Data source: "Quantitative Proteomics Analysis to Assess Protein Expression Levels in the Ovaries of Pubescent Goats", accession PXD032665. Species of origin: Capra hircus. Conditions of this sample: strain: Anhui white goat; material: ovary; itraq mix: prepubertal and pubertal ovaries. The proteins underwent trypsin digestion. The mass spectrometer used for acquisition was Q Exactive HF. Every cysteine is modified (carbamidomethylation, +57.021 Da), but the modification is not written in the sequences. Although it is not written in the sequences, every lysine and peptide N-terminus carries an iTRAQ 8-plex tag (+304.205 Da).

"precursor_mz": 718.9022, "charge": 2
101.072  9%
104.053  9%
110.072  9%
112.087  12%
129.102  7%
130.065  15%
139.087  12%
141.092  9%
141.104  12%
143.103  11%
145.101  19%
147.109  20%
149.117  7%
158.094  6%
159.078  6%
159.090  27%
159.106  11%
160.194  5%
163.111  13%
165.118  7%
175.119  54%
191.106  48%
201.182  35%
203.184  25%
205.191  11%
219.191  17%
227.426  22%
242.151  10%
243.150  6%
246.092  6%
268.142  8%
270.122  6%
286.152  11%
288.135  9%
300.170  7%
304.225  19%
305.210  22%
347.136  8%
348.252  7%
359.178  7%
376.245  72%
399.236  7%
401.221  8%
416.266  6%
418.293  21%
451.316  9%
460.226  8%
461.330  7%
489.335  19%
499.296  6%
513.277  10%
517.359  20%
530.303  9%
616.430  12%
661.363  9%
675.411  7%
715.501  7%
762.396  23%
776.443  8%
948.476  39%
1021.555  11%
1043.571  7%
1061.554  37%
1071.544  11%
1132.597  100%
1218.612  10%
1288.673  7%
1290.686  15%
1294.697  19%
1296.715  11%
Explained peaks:
m/z 175.119: y1 +R
m/z 416.266: y3 +LQ
m/z 530.303: y4 +N
m/z 762.396: y6 +TM
m/z 948.476: y7 +W
m/z 1061.554: y8 +L
m/z 376.245: b1 +A
m/z 489.335: b2 +L
m/z 675.411: b3 +W
m/z 1021.555: b6 +TMN
m/z 158.094: y1-NH3
m/z 286.152: y2-NH3
m/z 399.236: y3-NH3
m/z 513.277: y4-NH3
m/z 348.252: a1
m/z 347.136: int(TMN)
m/z 359.178: int(MNL)
m/z 401.221: int(LWT)
m/z 460.226: int(TMNL)
m/z 101.072: imm Q
m/z 104.053: imm M
m/z 112.087: imm R-NH3
m/z 159.090: imm W
Ranked matches:
- ALWTMNLQR, near certain, 99%
PTMs: only the fixed ones